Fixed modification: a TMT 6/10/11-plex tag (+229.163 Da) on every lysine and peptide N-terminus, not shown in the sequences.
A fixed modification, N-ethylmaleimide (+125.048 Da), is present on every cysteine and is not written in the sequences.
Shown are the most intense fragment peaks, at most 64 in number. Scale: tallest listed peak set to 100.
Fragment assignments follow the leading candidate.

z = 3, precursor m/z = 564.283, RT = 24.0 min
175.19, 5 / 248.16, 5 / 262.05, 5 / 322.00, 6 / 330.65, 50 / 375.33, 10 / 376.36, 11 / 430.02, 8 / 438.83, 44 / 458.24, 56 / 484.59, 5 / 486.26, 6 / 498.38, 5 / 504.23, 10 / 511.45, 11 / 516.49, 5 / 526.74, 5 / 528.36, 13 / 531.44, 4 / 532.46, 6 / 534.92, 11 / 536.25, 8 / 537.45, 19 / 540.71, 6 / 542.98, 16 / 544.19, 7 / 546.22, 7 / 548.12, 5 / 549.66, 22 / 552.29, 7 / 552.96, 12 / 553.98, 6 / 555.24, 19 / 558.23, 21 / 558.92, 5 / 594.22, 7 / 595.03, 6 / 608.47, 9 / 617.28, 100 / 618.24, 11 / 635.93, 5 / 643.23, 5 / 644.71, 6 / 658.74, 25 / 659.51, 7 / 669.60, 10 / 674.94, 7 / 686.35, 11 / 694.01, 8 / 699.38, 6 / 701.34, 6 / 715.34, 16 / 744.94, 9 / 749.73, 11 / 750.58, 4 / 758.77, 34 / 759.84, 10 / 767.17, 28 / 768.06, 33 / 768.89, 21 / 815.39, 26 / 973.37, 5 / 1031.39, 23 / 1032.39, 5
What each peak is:
ion	m/z
y1	175.19
y2	262.05
y3	375.33
y4	504.23
y5^2	330.65
y7^2	438.83
y9^2	617.28
y10^2	674.94
b2	458.24
b3	686.35
b4	815.39
b6	1031.39
b7^2	594.22
b8^2	658.74
b9^2	715.34
b10^2	758.77
y4-H2O	486.26
y9-H2O^2	608.47
precursor-H2O^3	558.23
b6 M+1	1032.39
Peptide call: LDCETDREISR
How sure: 0.99
Runners-up: n/a
Modified residues: only the fixed ones
Molecular formula: C66[13C]4H116N19[15N]O26S
Calculated mass: 1689.8195 Da
Explained intensity: 53%
Bonds covered: 9 of 10
Protein: Ras-related protein Rab-12 (Rab12, P35283)
Position in protein: 156-166
Residues the ladder does not order: T5-D6

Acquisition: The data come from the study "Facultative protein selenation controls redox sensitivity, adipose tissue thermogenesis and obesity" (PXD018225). The sample originates from Mus musculus. Digestion protease: trypsin. For these measurements the instrument was LTQ Orbitrap Velos and fragmentation was done by CID. The fragment scans are low resolution (about ±0.5 m/z).